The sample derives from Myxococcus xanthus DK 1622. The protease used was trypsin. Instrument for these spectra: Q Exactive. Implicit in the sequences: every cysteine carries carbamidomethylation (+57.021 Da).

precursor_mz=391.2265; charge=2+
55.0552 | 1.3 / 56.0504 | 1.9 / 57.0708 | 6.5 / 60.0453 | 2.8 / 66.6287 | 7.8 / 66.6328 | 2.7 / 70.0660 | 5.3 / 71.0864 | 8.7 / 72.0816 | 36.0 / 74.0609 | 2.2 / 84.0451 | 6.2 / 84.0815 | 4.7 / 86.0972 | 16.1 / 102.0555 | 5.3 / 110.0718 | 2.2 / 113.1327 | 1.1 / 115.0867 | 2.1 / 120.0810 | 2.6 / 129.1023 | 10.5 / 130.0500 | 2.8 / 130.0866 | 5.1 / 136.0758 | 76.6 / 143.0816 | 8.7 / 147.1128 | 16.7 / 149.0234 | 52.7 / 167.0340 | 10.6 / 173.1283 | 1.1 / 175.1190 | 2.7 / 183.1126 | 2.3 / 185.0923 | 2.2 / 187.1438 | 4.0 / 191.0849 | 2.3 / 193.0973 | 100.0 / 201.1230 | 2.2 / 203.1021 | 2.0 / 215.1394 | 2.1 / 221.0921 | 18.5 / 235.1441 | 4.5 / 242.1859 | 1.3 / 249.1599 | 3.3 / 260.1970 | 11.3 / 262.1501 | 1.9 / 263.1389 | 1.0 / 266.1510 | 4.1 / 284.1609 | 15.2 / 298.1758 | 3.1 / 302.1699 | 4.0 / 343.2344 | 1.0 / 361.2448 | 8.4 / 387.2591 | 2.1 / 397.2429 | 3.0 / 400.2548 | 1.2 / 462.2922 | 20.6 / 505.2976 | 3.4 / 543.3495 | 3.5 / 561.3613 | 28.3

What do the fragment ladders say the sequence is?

For precursor m/z 391.2265 and charge 2+: neutral mass 780.438 Da.

The y series is read from the C-terminus and starts from water plus a proton (19.018):
y1 147.1128: +128.0950 = K
y2 260.1970: +113.0842 = L/I
y3 361.2448: +101.0478 = T
y4 462.2922: +101.0474 = T
y5 561.3613: +99.0691 = V
Gap between the last y ion and the whole peptide (MH+): 220.08 = possibly G + Y (order not shown)

These steps get as far as [gap 220.08]VTTLK, leaving the gaps open. Any L could be I.

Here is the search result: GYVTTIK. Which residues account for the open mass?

Gap 220.08 -> GY (220.085)
Whole peptide: calculated 780.438 Da, measured 780.438.

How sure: high, 99%
Marked peaks:
- 72.0816: Imm-V
- 74.0609: Imm-T
- 84.0815: Imm-K-NH3
- 86.0972: Imm-L/I
- 129.1023: y1-H2O
- 130.0866: y1-NH3
- 136.0758: Imm-Y
- 147.1128: y1
- 173.1283: internal-VT-CO
- 183.1126: internal-VT-H2O
- 185.0923: internal-TT-H2O
- 187.1438: internal-TI-CO
- 193.0973: a2
- 201.1230: internal-VT
- 203.1021: internal-TT
- 215.1394: internal-TI
- 221.0921: b2
- 235.1441: internal-YV-CO
- 242.1859: y2-H2O
- 260.1970: y2
- 263.1389: internal-YV
- 284.1609: internal-VTT-H2O
- 302.1699: internal-VTT
- 343.2344: y3-H2O
- 361.2448: y3
- 462.2922: y4
- 543.3495: y5-H2O
- 561.3613: y5